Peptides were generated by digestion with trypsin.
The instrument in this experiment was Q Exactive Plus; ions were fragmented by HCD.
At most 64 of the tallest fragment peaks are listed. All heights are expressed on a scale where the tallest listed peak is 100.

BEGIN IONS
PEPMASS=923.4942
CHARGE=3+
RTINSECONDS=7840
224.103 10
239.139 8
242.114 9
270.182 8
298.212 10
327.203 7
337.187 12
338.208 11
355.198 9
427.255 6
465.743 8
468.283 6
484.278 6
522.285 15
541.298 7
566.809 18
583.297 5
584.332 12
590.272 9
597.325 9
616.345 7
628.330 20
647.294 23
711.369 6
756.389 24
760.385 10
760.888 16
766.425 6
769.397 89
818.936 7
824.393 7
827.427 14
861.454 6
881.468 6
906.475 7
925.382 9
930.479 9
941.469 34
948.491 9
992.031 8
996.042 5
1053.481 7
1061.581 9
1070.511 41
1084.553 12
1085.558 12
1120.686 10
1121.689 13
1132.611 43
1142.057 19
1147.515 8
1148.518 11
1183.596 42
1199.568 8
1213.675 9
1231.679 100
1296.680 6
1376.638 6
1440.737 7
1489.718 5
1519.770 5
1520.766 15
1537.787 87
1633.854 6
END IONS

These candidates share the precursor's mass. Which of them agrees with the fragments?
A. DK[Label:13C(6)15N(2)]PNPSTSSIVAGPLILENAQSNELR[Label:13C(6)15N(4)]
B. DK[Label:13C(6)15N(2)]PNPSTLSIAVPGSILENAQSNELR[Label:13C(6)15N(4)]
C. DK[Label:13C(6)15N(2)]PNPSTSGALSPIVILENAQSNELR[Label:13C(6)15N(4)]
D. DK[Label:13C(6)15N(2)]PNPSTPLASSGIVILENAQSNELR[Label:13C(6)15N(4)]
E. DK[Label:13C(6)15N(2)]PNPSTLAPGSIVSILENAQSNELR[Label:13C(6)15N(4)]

Answer: B
Matched ions (b and y): 11 for A, 21 for B, 11 for C, 11 for D and 12 for E.

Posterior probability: 0.99
Identified fragments:
y2: 298.212
y3: 427.255
y4: 541.298
y5: 628.330
y6: 756.389
y7: 827.427
y8: 941.469
y9: 1070.511
y10: 1183.596
y11: 1296.680
y13: 1440.737
y14: 1537.787
y14++: 769.397
y15++: 818.936
b8: 861.454
b9: 948.491
b10: 1061.581
b11: 1132.611
b11++: 566.809
b12: 1231.679
b12++: 616.345
y9-NH3: 1053.481
y10-H2O++: 583.297
y14-H2O: 1519.770
y14-NH3: 1520.766
y14-H2O++: 760.385
y14-NH3++: 760.888
b9-H2O: 930.479
b9-H2O++: 465.743
b10-H2O++: 522.285
b12-H2O: 1213.675
int(PGS-H2O): 224.103
int(PGS): 242.114
int(PGSI): 355.198
int(PGSIL): 468.283
int(PGSILE): 597.325